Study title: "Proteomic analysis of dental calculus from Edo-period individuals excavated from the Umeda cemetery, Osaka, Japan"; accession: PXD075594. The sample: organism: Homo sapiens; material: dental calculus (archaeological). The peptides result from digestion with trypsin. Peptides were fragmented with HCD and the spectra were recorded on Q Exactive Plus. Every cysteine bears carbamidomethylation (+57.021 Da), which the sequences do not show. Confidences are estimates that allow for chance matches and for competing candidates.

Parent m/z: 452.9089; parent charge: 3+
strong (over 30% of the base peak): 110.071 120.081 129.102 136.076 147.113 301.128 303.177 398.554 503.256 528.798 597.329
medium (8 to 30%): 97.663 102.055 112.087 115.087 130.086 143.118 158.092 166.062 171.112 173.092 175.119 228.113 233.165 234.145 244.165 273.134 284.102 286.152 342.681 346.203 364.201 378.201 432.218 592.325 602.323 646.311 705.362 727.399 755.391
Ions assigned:
175.119  y1 +R
303.177  y3 +GA
432.218  y4 +E
503.256  y5 +A
602.323  y6 +V
528.798  y11++
597.329  y12++ +H
398.554  y12+++
301.128  b2 +YH
342.681  b6++
755.391  b7 +A
378.201  b7++
158.092  y1-NH3
286.152  y3-NH3
273.134  a2
727.399  a7
143.118  int. VA-CO
171.112  int. VA
102.055  Imm-E
110.071  Imm-H
112.087  Imm-R-NH3
136.076  Imm-Y
ID: YHGRVAAVAEGAR - 0.99
Modified residues: none
Chemical formula: C58H93N21O17
Calculated mass: 1355.7058 Da